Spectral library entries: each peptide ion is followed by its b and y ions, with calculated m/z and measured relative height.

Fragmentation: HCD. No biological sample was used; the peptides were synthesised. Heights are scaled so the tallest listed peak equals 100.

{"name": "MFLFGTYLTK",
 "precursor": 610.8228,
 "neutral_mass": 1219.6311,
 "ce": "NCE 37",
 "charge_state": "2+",
 "MZ": [147.1128, 248.1605, 279.1162, 361.2445, 392.2002, 524.3079, 625.3555, 682.3770, 829.4454, 942.5295, 1089.5979],
 "intensity": [11, 40, 100, 30, 19, 24, 10, 52, 67, 42, 9],
 "annotation": ["y1", "y2", "b2", "y3", "b3", "y4", "y5", "y6", "y7", "y8", "y9"]}

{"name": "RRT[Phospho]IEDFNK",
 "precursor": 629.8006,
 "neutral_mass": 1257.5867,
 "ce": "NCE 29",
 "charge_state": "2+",
 "MZ": [147.1128, 261.1557, 313.2095, 408.2242, 426.1922, 499.7264, 523.2511, 556.7479, 607.3076, 736.3502, 765.3777, 851.3771, 998.4455, 1112.4884],
 "intensity": [34, 33, 26, 100, 66, 22, 40, 67, 15, 46, 42, 100, 33, 20],
 "annotation": ["y1", "y2", "b2", "y3", "b6(2+)", "b7(2+)", "y4", "b8(2+)", "b4", "b5", "y6", "b6", "b7", "b8"]}

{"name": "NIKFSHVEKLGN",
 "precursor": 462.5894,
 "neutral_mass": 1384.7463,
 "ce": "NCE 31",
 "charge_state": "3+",
 "MZ": [133.0608, 190.0822, 228.1343, 303.1663, 364.1979, 398.7192, 431.2613, 442.2352, 515.7695, 542.3009, 560.3038, 579.8170, 590.3297, 627.3537, 636.3589, 659.3723, 727.3886, 796.4312, 883.4632, 1030.5316],
 "intensity": [19, 13, 9, 8, 12, 22, 13, 23, 28, 7, 27, 100, 8, 4, 18, 23, 4, 4, 6, 5],
 "annotation": ["y1", "y2", "b2", "y3", "b6(2+)", "y7(2+)", "y4", "y8(2+)", "y9(2+)", "b9(2+)", "y5", "y10(2+)", "b5", "b11(2+)", "y11(2+)", "y6", "b6", "y7", "y8", "y9"]}

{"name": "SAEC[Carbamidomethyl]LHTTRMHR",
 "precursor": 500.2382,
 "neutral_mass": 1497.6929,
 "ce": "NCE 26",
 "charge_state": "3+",
 "MZ": [159.0764, 175.1190, 288.1190, 401.2111, 469.7405, 526.2825, 606.2979, 662.7979, 670.8192, 706.3377],
 "intensity": [23, 5, 3, 15, 27, 25, 56, 11, 100, 12],
 "annotation": ["b2", "y1", "b3", "y6(2+)", "y7(2+)", "y8(2+)", "y9(2+)", "b11(2+)", "y10(2+)", "y11(2+)"]}

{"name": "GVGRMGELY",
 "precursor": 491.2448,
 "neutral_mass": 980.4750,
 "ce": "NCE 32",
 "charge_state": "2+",
 "MZ": [157.0972, 182.0812, 295.1652, 344.1658, 370.2197, 501.2602, 558.2817, 687.3243, 800.4083, 825.3923],
 "intensity": [5, 58, 10, 2, 6, 2, 5, 100, 34, 34],
 "annotation": ["b2", "y1", "y2", "b7(2+)", "b4", "b5", "b6", "b7", "b8", "y7"]}

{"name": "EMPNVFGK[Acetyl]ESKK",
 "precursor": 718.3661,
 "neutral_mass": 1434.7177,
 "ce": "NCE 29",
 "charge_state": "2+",
 "MZ": [147.1128, 261.0904, 275.2078, 539.7982, 571.2545, 588.3246, 645.3134, 653.8448, 661.3879, 718.4094, 865.4778, 964.5462, 1078.5891, 1175.6418],
 "intensity": [5, 7, 3, 3, 1, 100, 2, 5, 1, 78, 32, 10, 5, 15],
 "annotation": ["y1", "b2", "y2", "y9(2+)", "b5", "y10(2+)", "b11(2+)", "y11(2+)", "y5", "y6", "y7", "y8", "y9", "y10"]}

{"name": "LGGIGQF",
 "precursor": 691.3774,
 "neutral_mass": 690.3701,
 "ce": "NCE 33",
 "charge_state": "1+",
 "MZ": [166.0863, 171.1128, 228.1343, 294.1448, 341.2183, 351.1663, 398.2398, 464.2504, 521.2719, 526.2984, 578.2933],
 "intensity": [6, 27, 100, 25, 23, 22, 8, 9, 5, 14, 6],
 "annotation": ["y1", "b2", "b3", "y2", "b4", "y3", "b5", "y4", "y5", "b6", "y6"]}

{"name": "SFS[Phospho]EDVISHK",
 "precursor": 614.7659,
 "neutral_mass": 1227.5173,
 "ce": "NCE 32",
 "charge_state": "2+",
 "MZ": [147.1128, 235.1077, 284.1717, 371.2037, 402.1061, 484.2878, 497.7157, 583.3562, 646.1756, 698.3832, 827.4258, 994.4241],
 "intensity": [46, 65, 45, 100, 5, 68, 9, 59, 10, 90, 47, 49],
 "annotation": ["y1", "b2", "y2", "y3", "b3", "y4", "y8(2+)", "y5", "b5", "y6", "y7", "y8"]}

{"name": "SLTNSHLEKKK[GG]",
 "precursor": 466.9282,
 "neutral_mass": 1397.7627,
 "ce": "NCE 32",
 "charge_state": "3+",
 "MZ": [201.1234, 261.1557, 389.2507, 448.7693, 492.2853, 517.3456, 549.3067, 599.8306, 646.3882, 656.3726, 759.4723, 896.5312, 983.5632],
 "intensity": [15, 11, 7, 10, 15, 6, 19, 100, 10, 6, 13, 5, 4],
 "annotation": ["b2", "y1", "y2", "y6(2+)", "y7(2+)", "y3", "y8(2+)", "y9(2+)", "y4", "y10(2+)", "y5", "y6", "y7"]}

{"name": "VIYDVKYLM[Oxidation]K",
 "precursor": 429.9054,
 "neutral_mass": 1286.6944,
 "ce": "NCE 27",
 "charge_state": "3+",
 "MZ": [147.1128, 213.1598, 294.1482, 349.6989, 399.2331, 407.2323, 456.7466, 491.2500, 538.2783, 570.2956, 571.3018, 594.8203, 698.3906, 797.4590, 912.4859, 1075.5492],
 "intensity": [4, 12, 5, 3, 28, 4, 11, 2, 100, 17, 5, 43, 13, 9, 14, 4],
 "annotation": ["y1", "b2", "y2", "y5(2+)", "y6(2+)", "y3", "y7(2+)", "b4", "y8(2+)", "y4", "b9(2+)", "y9(2+)", "y5", "y6", "y7", "y8"]}

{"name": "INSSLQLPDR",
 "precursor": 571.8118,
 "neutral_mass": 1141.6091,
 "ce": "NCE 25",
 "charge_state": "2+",
 "MZ": [175.1190, 228.1343, 315.1663, 387.1987, 402.1983, 500.2827, 515.2824, 628.3413, 643.3409, 741.4254, 756.4250, 828.4574, 915.4894, 1029.5323],
 "intensity": [8, 51, 14, 55, 8, 40, 18, 52, 6, 32, 6, 29, 100, 31],
 "annotation": ["y1", "b2", "b3", "y3", "b4", "y4", "b5", "y5", "b6", "y6", "b7", "y7", "y8", "y9"]}

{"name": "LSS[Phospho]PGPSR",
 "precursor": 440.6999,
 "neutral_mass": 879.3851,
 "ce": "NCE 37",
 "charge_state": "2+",
 "MZ": [175.1190, 201.1234, 257.1426, 262.1510, 359.2037, 416.2252, 513.2780, 767.3083],
 "intensity": [17, 1, 58, 2, 27, 52, 100, 1],
 "annotation": ["y1", "b2", "y5(2+)", "y2", "y3", "y4", "y5", "y7"]}

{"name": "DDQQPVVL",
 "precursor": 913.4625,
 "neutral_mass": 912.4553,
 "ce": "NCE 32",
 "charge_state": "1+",
 "MZ": [231.0612, 231.1703, 330.2387, 359.1198, 427.2915, 487.1783, 555.3501, 584.2311, 683.2995, 782.3679],
 "intensity": [40, 47, 4, 70, 100, 69, 2, 20, 17, 10],
 "annotation": ["b2", "y2", "y3", "b3", "y4", "b4", "y5", "b5", "b6", "b7"]}